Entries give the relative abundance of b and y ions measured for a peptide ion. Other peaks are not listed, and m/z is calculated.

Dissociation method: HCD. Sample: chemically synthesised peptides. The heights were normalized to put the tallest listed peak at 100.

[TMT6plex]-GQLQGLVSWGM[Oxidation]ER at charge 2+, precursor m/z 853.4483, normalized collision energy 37
175.119 [77] = y(1)
287.192 [45] = b(1)
304.162 [28] = y(2)
415.250 [100] = b(2)
508.218 [4] = y(4)
528.334 [55] = b(3)
656.393 [66] = b(4)
694.298 [2] = y(5)
713.414 [73] = b(5)
781.330 [4] = y(6)
826.498 [90] = b(6)
880.398 [2] = y(7)
925.567 [69] = b(7)
1012.599 [46] = b(8)
1050.504 [4] = y(9)
1178.562 [2] = y(10)
1198.678 [6] = b(9)
1255.700 [11] = b(10)
1291.646 [2] = y(11)

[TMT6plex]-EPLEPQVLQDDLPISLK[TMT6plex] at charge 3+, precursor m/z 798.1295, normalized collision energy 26
359.213 [5] = b(1)
376.276 [16] = y(1)
393.768 [35] = y(5)^2
450.310 [4] = y(6)^2
489.360 [10] = y(2)
569.350 [5] = b(3)
576.392 [23] = y(3)
629.366 [1] = y(9)^2
685.908 [2] = y(10)^2
689.476 [5] = y(4)
698.392 [49] = b(4)
786.529 [100] = y(5)
795.445 [1] = b(5)
847.998 [2] = y(13)^2
899.613 [5] = y(6)
923.504 [18] = b(6)
1014.640 [6] = y(7)
1022.572 [29] = b(7)
1129.667 [11] = y(8)
1135.656 [16] = b(8)
1257.725 [8] = y(9)
1263.715 [1] = b(9)
1370.809 [2] = y(10)
1493.769 [7] = b(11)
1606.853 [12] = b(12)

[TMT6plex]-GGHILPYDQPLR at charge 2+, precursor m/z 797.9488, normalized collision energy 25
175.119 [12] = y(1)
344.213 [5] = b(2)
385.256 [5] = y(3)
481.272 [10] = b(3)
513.314 [100] = y(4)
594.356 [18] = b(4)
605.825 [5] = b(9)^2
707.440 [31] = b(5)
888.457 [23] = y(7)
1001.541 [11] = y(8)
1082.583 [52] = b(8)
1114.625 [5] = y(9)
1210.642 [5] = b(9)
1308.706 [4] = y(11)

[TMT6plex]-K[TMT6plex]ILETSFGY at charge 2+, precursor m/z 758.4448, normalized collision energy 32
182.081 [8] = y(1)
239.103 [11] = y(2)
386.171 [7] = y(3)
471.823 [38] = b(4)^2
473.203 [2] = y(4)
522.347 [42] = b(5)^2
565.863 [100] = b(6)^2
574.251 [2] = y(5)
587.428 [11] = b(1)
639.397 [50] = b(7)^2
667.908 [74] = b(8)^2
700.512 [8] = b(2)
813.596 [12] = b(3)
942.639 [20] = b(4)
1043.687 [12] = b(5)
1130.719 [16] = b(6)
1277.787 [3] = b(7)
1334.808 [3] = b(8)

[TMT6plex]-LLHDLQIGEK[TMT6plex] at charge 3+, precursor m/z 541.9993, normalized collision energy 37
297.202 [21] = b(3)^2
343.254 [8] = b(1)
354.716 [100] = b(4)^2
376.276 [15] = y(1)
411.258 [21] = b(5)^2
456.338 [25] = b(2)
475.287 [18] = b(6)^2
505.318 [8] = y(2)
562.340 [58] = y(3)
593.397 [6] = b(3)
675.424 [26] = y(4)
708.424 [20] = b(4)
803.482 [6] = y(5)
821.508 [8] = b(5)
916.567 [1] = y(6)
949.567 [2] = b(6)

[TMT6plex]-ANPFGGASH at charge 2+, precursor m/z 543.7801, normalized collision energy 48
156.077 [92] = y(1)
186.087 [1] = y(4)^2
243.109 [15] = y(2)
301.207 [34] = b(1)
314.146 [2] = y(3)
371.167 [1] = y(4)
415.250 [100] = b(2)
428.189 [2] = y(5)
512.303 [9] = b(3)
659.371 [7] = b(4)
716.393 [11] = b(5)
773.414 [13] = b(6)
844.451 [1] = b(7)

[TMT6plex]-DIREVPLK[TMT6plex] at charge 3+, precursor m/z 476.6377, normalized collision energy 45
293.710 [10] = y(3)^2
307.695 [43] = b(3)^2
345.197 [100] = b(1)
372.216 [28] = b(4)^2
376.276 [82] = y(1)
421.750 [7] = b(5)^2
458.281 [23] = b(2)
470.277 [10] = b(6)^2
489.360 [43] = y(2)
526.819 [6] = b(7)^2
542.358 [69] = y(7)^2
586.413 [89] = y(3)
685.481 [10] = y(4)
743.425 [8] = b(4)
814.524 [12] = y(5)

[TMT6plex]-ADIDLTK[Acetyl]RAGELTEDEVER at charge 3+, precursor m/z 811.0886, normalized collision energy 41
175.119 [100] = y(1)
301.207 [22] = b(1)
304.162 [10] = y(2)
403.230 [23] = y(3)
416.234 [68] = b(2)
529.318 [11] = b(3)
532.273 [54] = y(4)
644.345 [93] = b(4)
647.299 [14] = y(5)
721.396 [19] = b(11)^2
757.429 [19] = b(5)
776.342 [8] = y(6)
777.938 [6] = b(12)^2
828.462 [4] = b(13)^2
858.477 [12] = b(6)
877.390 [12] = y(7)
894.460 [13] = y(15)^2
950.497 [16] = b(15)^2
990.474 [14] = y(8)
1028.583 [5] = b(7)
1176.538 [10] = y(10)
1247.575 [13] = y(11)

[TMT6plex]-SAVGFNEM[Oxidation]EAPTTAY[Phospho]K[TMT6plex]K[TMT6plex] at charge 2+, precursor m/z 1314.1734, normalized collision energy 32
317.202 [29] = b(1)
376.276 [55] = y(1)
388.239 [55] = b(2)
487.308 [100] = b(3)
544.329 [32] = b(4)
691.398 [44] = b(5)
733.534 [20] = y(2)
805.441 [34] = b(6)
934.483 [57] = b(7)
976.563 [21] = y(3)
1047.600 [19] = y(4)
1071.023 [11] = y(14)^2
1081.519 [16] = b(8)
1126.539 [13] = b(16)^2
1148.648 [15] = y(5)
1210.561 [32] = b(9)
1346.749 [95] = y(7)
1417.786 [40] = y(8)

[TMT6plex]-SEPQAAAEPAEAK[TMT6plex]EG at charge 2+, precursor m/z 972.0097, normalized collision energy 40
317.202 [54] = b(1)
446.245 [100] = b(2)
543.298 [10] = b(3)
562.340 [25] = y(3)
633.377 [33] = y(4)
671.356 [32] = b(4)
742.393 [29] = b(5)
762.419 [12] = y(5)
813.430 [26] = b(6)
833.457 [5] = y(6)
869.972 [2] = b(13)^2
884.468 [18] = b(7)
930.509 [56] = y(7)
1013.510 [20] = b(8)
1059.552 [7] = y(8)
1130.589 [9] = y(9)
1181.600 [2] = b(10)
1201.626 [7] = y(10)
1272.663 [5] = y(11)
1310.643 [2] = b(11)
1497.775 [5] = y(13)

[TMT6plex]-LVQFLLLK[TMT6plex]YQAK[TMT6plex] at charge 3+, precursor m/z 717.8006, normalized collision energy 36
343.254 [100] = b(1)
376.276 [53] = y(1)
442.323 [65] = b(2)
447.313 [47] = y(2)
548.350 [47] = y(5)^2
570.381 [50] = b(3)
575.371 [53] = y(3)
604.892 [44] = y(6)^2
661.434 [38] = y(7)^2
707.484 [91] = b(8)^2
738.435 [97] = y(4)
789.015 [24] = b(9)^2
791.510 [47] = y(9)^2
830.534 [50] = b(5)
853.044 [41] = b(10)^2
855.540 [79] = y(10)^2
888.563 [21] = b(11)^2
905.074 [97] = y(11)^2
943.618 [53] = b(6)
1056.702 [29] = b(7)
1095.693 [35] = y(5)
1208.777 [32] = y(6)
1321.861 [18] = y(7)
1434.945 [12] = y(8)

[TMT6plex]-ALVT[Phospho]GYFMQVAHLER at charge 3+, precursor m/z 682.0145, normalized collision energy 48
175.119 [41] = y(1)
277.656 [9] = y(4)^2
301.207 [75] = b(1)
304.162 [11] = y(2)
414.291 [100] = b(2)
417.246 [19] = y(3)
513.360 [28] = b(3)
554.305 [16] = y(4)
625.342 [23] = y(5)
724.410 [13] = y(6)
751.395 [2] = b(5)
852.469 [10] = y(7)
914.459 [2] = b(6)
983.509 [7] = y(8)
1130.578 [2] = y(9)

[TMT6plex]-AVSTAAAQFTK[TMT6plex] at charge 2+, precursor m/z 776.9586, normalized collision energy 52
301.207 [100] = b(1)
376.276 [15] = y(1)
400.276 [37] = b(2)
477.323 [7] = y(2)
487.308 [29] = b(3)
588.355 [21] = b(4)
624.392 [3] = y(3)
659.393 [19] = b(5)
730.430 [9] = b(6)
801.467 [2] = b(7)

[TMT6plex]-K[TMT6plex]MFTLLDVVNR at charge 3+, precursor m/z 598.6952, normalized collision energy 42
175.119 [44] = y(1)
289.162 [6] = y(2)
294.218 [17] = b(1)^2
359.738 [15] = b(2)^2
388.230 [7] = y(3)
433.272 [19] = b(3)^2
483.796 [40] = b(4)^2
487.299 [75] = y(4)
540.338 [28] = b(5)^2
587.428 [6] = b(1)
596.880 [9] = b(6)^2
602.326 [16] = y(5)
654.393 [100] = b(7)^2
703.928 [5] = b(8)^2
715.410 [14] = y(6)
718.469 [3] = b(2)
810.483 [4] = b(10)^2
828.494 [9] = y(7)
865.537 [2] = b(3)
929.541 [7] = y(8)
966.585 [3] = b(4)
1076.610 [6] = y(9)
1079.669 [2] = b(5)
1192.753 [1] = b(6)
1207.650 [7] = y(10)
1307.780 [3] = b(7)